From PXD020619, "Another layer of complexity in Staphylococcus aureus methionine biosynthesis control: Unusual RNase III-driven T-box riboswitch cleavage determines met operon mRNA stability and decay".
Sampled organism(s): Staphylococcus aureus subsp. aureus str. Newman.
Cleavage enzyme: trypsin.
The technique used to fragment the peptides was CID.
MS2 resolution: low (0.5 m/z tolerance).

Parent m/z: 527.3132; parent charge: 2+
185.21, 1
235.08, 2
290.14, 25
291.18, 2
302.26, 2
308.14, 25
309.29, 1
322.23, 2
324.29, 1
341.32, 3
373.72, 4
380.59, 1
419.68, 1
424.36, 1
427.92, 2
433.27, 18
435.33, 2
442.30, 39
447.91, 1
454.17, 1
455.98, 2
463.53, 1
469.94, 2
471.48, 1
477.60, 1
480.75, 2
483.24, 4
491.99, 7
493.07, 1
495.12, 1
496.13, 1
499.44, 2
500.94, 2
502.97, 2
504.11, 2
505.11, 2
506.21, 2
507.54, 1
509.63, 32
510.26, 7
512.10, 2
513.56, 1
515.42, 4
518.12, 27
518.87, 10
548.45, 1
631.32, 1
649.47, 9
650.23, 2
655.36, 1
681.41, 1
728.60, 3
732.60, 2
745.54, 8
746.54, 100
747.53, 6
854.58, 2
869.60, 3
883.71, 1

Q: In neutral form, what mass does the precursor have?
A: A neutral mass of 1052.612 Da follows from (m/z − 1.00728) × 2.

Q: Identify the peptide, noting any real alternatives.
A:
- GLHPTLIHR(+10) | 0.99

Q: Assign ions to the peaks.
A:
- b3-H2O, 290.14
- b3, 308.14
- y6²⁺, 373.72
- y7-H2O²⁺, 433.27
- y3, 435.33
- y7²⁺, 442.30
- p-H2O²⁺, 518.12
- y5, 649.47
- y6-H2O, 728.60
- y6, 746.54
- y6 isotope, 747.53
- b8, 869.60

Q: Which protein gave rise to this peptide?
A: Coenzyme A disulfide reductase (cdr, A6QFI1), residues 171 to 179.